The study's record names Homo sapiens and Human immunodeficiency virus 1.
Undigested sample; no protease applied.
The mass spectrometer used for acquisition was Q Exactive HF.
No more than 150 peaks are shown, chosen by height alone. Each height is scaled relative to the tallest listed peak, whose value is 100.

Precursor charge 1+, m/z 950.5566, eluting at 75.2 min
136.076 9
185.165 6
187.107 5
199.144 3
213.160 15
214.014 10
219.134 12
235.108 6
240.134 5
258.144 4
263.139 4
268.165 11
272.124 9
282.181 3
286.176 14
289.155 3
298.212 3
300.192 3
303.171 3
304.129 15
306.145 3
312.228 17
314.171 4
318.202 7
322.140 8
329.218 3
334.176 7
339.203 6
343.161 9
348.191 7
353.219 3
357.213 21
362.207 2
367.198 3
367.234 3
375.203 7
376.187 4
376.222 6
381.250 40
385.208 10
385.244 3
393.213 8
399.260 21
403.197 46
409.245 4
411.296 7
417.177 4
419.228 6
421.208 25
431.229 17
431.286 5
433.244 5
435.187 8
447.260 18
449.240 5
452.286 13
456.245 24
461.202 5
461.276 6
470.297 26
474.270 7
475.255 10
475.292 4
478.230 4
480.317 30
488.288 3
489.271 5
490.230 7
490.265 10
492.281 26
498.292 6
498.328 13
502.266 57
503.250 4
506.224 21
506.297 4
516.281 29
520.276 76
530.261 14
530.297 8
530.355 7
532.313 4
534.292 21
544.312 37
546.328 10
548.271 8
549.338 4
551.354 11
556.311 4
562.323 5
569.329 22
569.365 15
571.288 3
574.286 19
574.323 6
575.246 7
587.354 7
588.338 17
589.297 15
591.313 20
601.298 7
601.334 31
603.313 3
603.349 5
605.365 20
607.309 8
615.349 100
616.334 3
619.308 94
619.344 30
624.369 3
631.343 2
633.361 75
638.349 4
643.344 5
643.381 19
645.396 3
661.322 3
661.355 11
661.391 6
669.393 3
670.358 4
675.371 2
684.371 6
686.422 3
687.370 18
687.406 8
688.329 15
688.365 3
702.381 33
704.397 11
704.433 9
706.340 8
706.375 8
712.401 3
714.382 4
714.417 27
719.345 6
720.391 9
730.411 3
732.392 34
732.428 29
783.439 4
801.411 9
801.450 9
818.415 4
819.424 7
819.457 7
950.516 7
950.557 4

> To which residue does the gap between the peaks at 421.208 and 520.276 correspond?
That is a gap of 99.068, so it matches valine (V) (residue mass 99.068).

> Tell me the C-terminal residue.
L/I (leucine or isoleucine).

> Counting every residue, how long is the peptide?
Residue count: 9.

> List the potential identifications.
1. YASVVIVSL 99%

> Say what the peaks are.
136.076 (imm(Y)), 219.134 (y2), 235.108 (b2), 240.134 (internal-ASV-H2O), 258.144 (internal-ASV), 268.165 (internal-SVV-H2O), 286.176 (internal-SVV), 300.192 (y3-H2O), 312.228 (internal-VVI), 318.202 (y3), 322.140 (b3), 357.213 (internal-ASVV), 393.213 (a4), 399.260 (internal-SVVI), 403.197 (b4-H2O), 411.296 (internal-VVIV), 421.208 (b4), 431.286 (y4), 492.281 (a5), 502.266 (b5-H2O), 520.276 (b5), 530.355 (y5), 605.365 (a6), 615.349 (b6-H2O), 633.361 (b6), 704.433 (a7), 714.417 (b7-H2O), 732.428 (b7), 801.450 (b8-H2O), 819.457 (b8), 950.557 (p)

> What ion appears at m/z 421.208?
m/z 421.208 is assigned as b4, that is, the first 4 residues (YASV), charge 1+.

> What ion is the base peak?
Assignment for m/z 615.349: b6-H2O, i.e. the first 6 residues (YASVVI), charge 1+ after loss of water.